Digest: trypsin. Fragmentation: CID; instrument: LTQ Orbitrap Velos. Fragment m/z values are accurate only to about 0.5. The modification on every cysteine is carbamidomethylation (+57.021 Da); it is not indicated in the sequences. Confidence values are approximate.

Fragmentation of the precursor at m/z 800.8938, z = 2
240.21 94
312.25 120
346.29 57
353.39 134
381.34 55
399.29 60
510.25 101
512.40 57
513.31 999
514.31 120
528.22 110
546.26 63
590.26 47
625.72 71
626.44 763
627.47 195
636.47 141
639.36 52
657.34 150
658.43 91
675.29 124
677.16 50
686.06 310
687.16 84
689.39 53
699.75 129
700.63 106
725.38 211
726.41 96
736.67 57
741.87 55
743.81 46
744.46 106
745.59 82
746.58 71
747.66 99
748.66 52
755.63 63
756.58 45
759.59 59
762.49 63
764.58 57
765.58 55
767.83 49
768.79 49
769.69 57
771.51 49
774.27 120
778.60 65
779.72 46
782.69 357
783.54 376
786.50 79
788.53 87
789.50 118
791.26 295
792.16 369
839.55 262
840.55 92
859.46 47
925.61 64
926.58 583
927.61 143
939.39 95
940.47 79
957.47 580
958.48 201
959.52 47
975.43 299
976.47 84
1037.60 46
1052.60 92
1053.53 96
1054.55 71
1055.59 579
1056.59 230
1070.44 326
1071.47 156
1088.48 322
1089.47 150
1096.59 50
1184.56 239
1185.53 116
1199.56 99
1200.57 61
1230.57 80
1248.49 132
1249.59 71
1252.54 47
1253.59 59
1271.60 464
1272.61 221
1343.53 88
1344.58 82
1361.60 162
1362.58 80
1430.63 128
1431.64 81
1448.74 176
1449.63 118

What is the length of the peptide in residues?
It contains 14 residues.

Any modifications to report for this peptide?
Yes. Modification list: a heavy SILAC label on K14.

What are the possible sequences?
ETVSEESNVLCLSK[Label:13C(6)]
Confidence: 0.99

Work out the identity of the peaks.
240.21 is y2, 312.25 is b3-H2O, 353.39 is y3, 399.29 is b4-H2O, 513.31 is y4, 514.31 is y4 isotope, 528.22 is b5-H2O, 546.26 is b5, 626.44 is y5, 627.47 is y5 isotope, 636.47 is y11^2+, 657.34 is b6-H2O, 675.29 is b6, 686.06 is y12^2+, 725.38 is y6, 726.41 is y6 isotope, 792.16 is precursor-H2O^2+, 839.55 is y7, 840.55 is y7 isotope, 859.46 is b8-NH3, 926.58 is y8, 927.61 is y8 isotope, 957.47 is b9-H2O, 958.48 is b9-H2O isotope, 975.43 is b9, 976.47 is b9 isotope, 1037.60 is y9-H2O, 1055.59 is y9, 1056.59 is y9 isotope, 1070.44 is b10-H2O, 1088.48 is b10, 1089.47 is b10 isotope, 1184.56 is y10, 1185.53 is y10 isotope, 1230.57 is b11-H2O, 1248.49 is b11, 1249.59 is b11 isotope, 1253.59 is y11-H2O, 1271.60 is y11, 1272.61 is y11 isotope, 1343.53 is b12-H2O, 1361.60 is b12, 1362.58 is b12 isotope, 1430.63 is b13-H2O, 1448.74 is b13, 1449.63 is b13 isotope

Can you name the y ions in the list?
y2, y3, y4, y5, y6, y7, y8, y9, y10, y11 and y12.

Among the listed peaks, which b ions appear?
b5, b6, b9, b10, b11, b12 and b13.

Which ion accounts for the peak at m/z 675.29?
What appears at m/z 675.29 is b6, namely the first 6 residues (ETVSEE), charge 1+.